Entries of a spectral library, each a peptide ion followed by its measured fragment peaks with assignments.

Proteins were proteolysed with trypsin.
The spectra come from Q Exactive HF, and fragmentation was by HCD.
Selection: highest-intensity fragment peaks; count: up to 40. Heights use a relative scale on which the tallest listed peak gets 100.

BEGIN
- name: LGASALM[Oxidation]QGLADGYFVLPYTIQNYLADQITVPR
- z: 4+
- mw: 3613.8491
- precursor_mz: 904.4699
mz & Relative intensity % & label \\
120.081 & 89 & imm F \\
129.102 & 9 &  \\
136.076 & 100 & imm Y \\
147.113 & 13 &  \\
175.119 & 13 & y1 \\
183.149 & 8 &  \\
233.128 & 13 & int(PY-CO) \\
244.093 & 8 & int(DQ) \\
261.124 & 13 & int(PY) \\
272.172 & 61 & y2 \\
344.163 & 14 & int(PYT-H2O) \\
362.173 & 18 & int(PYT) \\
371.241 & 20 & y3 \\
457.246 & 9 &  \\
472.289 & 31 & y4 \\
539.750 & 9 &  \\
575.344 & 9 &  \\
585.380 & 14 &  \\
603.315 & 10 & int(PYTIQ) \\
688.428 & 9 &  \\
713.433 & 18 & y6 \\
717.357 & 10 & int(PYTIQN) \\
748.356 & 10 &  \\
817.473 & 15 &  \\
828.460 & 25 & y7 \\
845.415 & 8 & b9 \\
880.417 & 12 &  \\
899.496 & 45 & y8 \\
930.553 & 24 &  \\
958.504 & 12 & b10 \\
1012.580 & 29 & y9 \\
1029.596 & 13 &  \\
1078.493 & 13 &  \\
1130.671 & 11 &  \\
1144.567 & 8 & b12 \\
1175.643 & 12 & y10 \\
1201.592 & 24 & b13 \\
1289.685 & 16 & y11 \\
1364.653 & 20 & b14 \\
1417.748 & 15 & y12 \\
END
Confidence: 99%

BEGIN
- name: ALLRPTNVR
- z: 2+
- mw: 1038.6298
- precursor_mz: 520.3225
mz & Relative intensity % & label \\
120.081 & 23 &  \\
129.102 & 65 &  \\
130.086 & 38 &  \\
136.076 & 55 &  \\
143.118 & 10 &  \\
145.097 & 13 &  \\
147.113 & 54 &  \\
157.134 & 86 & a2 \\
158.092 & 18 & y1-NH3 \\
171.113 & 9 &  \\
173.092 & 17 &  \\
173.129 & 11 &  \\
175.119 & 97 & y1 \\
185.129 & 50 & b2 \\
185.165 & 84 &  \\
199.180 & 10 &  \\
213.160 & 28 &  \\
244.165 & 13 &  \\
246.182 & 8 &  \\
253.166 & 23 &  \\
257.161 & 9 & y2-NH3 \\
317.218 & 10 &  \\
454.315 & 22 & b4 \\
456.297 & 10 &  \\
553.325 & 10 &  \\
569.304 & 9 & y5-NH3 \\
586.332 & 100 & y5 \\
682.367 & 13 &  \\
725.406 & 34 & y6-NH3 \\
728.369 & 8 &  \\
753.399 & 26 &  \\
766.459 & 40 & b7 \\
837.532 & 38 & a8 \\
838.508 & 60 &  \\
865.527 & 15 & b8 \\
866.512 & 13 &  \\
883.544 & 12 &  \\
930.338 & 10 &  \\
1001.373 & 11 &  \\
1029.407 & 11 &  \\
END
Confidence: 99%

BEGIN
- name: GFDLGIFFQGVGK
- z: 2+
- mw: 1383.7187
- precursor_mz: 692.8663
mz & Relative intensity % & label \\
120.081 & 100 & imm F \\
129.102 & 30 & y1-H2O \\
130.086 & 8 & y1-NH3 \\
136.076 & 15 &  \\
143.118 & 9 & int(LG-CO) \\
147.113 & 18 & y1 \\
159.113 & 96 &  \\
171.113 & 8 & int(LG) \\
175.119 & 11 &  \\
177.102 & 79 & a2 \\
187.108 & 24 & y2-NH3 \\
201.124 & 23 & int(DL-CO) \\
204.134 & 28 & y2 \\
205.097 & 42 & b2 \\
215.140 & 9 &  \\
219.150 & 8 &  \\
228.135 & 12 &  \\
229.119 & 9 & int(DL) \\
263.103 & 11 & int(FD) \\
278.154 & 11 &  \\
286.140 & 11 & int(DLG) \\
316.155 & 10 &  \\
318.182 & 8 & y6++ \\
320.124 & 64 & b3 \\
360.225 & 28 & y4 \\
377.145 & 7 &  \\
387.204 & 8 &  \\
388.188 & 11 &  \\
471.257 & 12 & y5-NH3 \\
488.284 & 12 & y5 \\
490.229 & 8 & b5 \\
516.297 & 11 &  \\
593.297 & 7 &  \\
635.353 & 21 & y6 \\
743.426 & 10 &  \\
782.421 & 39 & y7 \\
807.427 & 8 &  \\
895.505 & 10 & y8 \\
952.527 & 34 & y9 \\
1138.585 & 12 &  \\
END
Confidence: 99%

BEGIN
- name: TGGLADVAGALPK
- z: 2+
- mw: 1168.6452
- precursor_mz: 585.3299
mz & Relative intensity % & label \\
120.081 & 42 &  \\
129.102 & 34 & y1-H2O \\
130.086 & 16 & y1-NH3 \\
131.081 & 17 & a2 \\
136.076 & 29 &  \\
143.118 & 30 & int(GL-CO) \\
147.113 & 27 & y1 \\
157.133 & 7 & int(LA-CO) \\
159.077 & 44 & b2 \\
169.133 & 11 &  \\
171.077 & 6 &  \\
171.113 & 13 & int(GL) \\
173.128 & 11 &  \\
175.119 & 11 &  \\
185.129 & 6 & int(LA) \\
197.128 & 8 &  \\
198.088 & 6 & b3-H2O \\
199.181 & 5 &  \\
201.123 & 10 &  \\
216.098 & 100 & b3 \\
225.099 & 9 &  \\
226.156 & 12 & y2-H2O \\
228.135 & 11 & int(GGL) \\
233.165 & 10 &  \\
242.151 & 6 & int(GLA) \\
244.166 & 82 & y2 \\
253.093 & 20 &  \\
299.172 & 6 & int(GGLA) \\
301.187 & 30 & a4 \\
329.183 & 10 & b4 \\
357.250 & 14 & y3 \\
382.210 & 5 & b5-H2O \\
414.198 & 15 &  \\
485.235 & 11 &  \\
485.310 & 11 & y5 \\
556.346 & 18 & y6 \\
598.319 & 7 &  \\
655.416 & 13 & y7 \\
770.441 & 24 & y8 \\
841.481 & 30 & y9 \\
END
Confidence: 99%

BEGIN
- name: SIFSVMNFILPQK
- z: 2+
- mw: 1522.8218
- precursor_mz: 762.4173
mz & Relative intensity % & label \\
120.081 & 74 & imm F \\
129.102 & 13 & y1-H2O \\
130.086 & 9 & y1-NH3 \\
136.076 & 8 &  \\
147.113 & 15 & y1 \\
159.092 & 5 &  \\
173.129 & 100 & a2 \\
184.072 & 13 &  \\
198.124 & 5 & int(PQ-CO) \\
201.124 & 44 & b2 \\
207.113 & 6 & int(FS-CO) \\
217.098 & 6 & int(FS-H2O) \\
226.119 & 32 & int(PQ) \\
235.108 & 11 & int(FS) \\
257.125 & 7 &  \\
257.162 & 5 & y2-H2O \\
258.146 & 11 & y2-NH3 \\
268.166 & 5 &  \\
275.172 & 8 & y2 \\
316.166 & 11 &  \\
337.188 & 6 &  \\
348.193 & 7 & b3 \\
354.215 & 4 & y3-H2O \\
372.225 & 100 & y3 \\
393.160 & 7 & int(MNF) \\
400.160 & 4 &  \\
417.214 & 13 & b4-H2O \\
435.226 & 4 & b4 \\
485.311 & 27 & y4 \\
516.286 & 5 & b5-H2O \\
598.403 & 6 & y5 \\
725.327 & 6 &  \\
726.331 & 6 &  \\
745.474 & 5 &  \\
859.508 & 4 & y7 \\
860.509 & 6 &  \\
990.542 & 6 & y8 \\
991.548 & 12 &  \\
1177.648 & 7 &  \\
1199.528 & 5 &  \\
END
Confidence: 99%

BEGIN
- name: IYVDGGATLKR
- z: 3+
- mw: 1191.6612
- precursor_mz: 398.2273
mz & Relative intensity % & label \\
120.081 & 18 &  \\
129.102 & 11 &  \\
130.086 & 3 &  \\
136.076 & 100 & imm Y \\
141.066 & 1 &  \\
142.123 & 3 &  \\
143.118 & 4 &  \\
145.061 & 2 & int(DG-CO) \\
147.113 & 5 &  \\
158.093 & 1 & y1-NH3 \\
159.076 & 1 &  \\
169.097 & 4 &  \\
169.134 & 2 &  \\
173.056 & 3 & int(DG) \\
175.119 & 19 & y1 \\
183.113 & 3 &  \\
187.108 & 8 & int(VD-CO) \\
187.143 & 5 & int(TL-CO) \\
197.129 & 2 & int(TL-H2O) \\
199.180 & 3 &  \\
201.123 & 2 &  \\
215.102 & 5 & int(VD) \\
215.139 & 2 & int(TL) \\
230.078 & 4 & int(DGG) \\
235.144 & 26 & int(YV-CO) \\
249.160 & 23 & a2 \\
263.139 & 3 & int(YV) \\
277.155 & 4 & b2 \\
303.214 & 3 & y2 \\
416.298 & 4 & y3 \\
517.347 & 6 & y4 \\
581.253 & 7 &  \\
588.384 & 3 & y5 \\
645.404 & 4 & y6 \\
682.298 & 4 &  \\
702.425 & 16 & y7 \\
799.442 & 2 & y8-H2O \\
800.425 & 2 & y8-NH3 \\
817.453 & 26 & y8 \\
916.528 & 2 & y9 \\
END
Confidence: 99%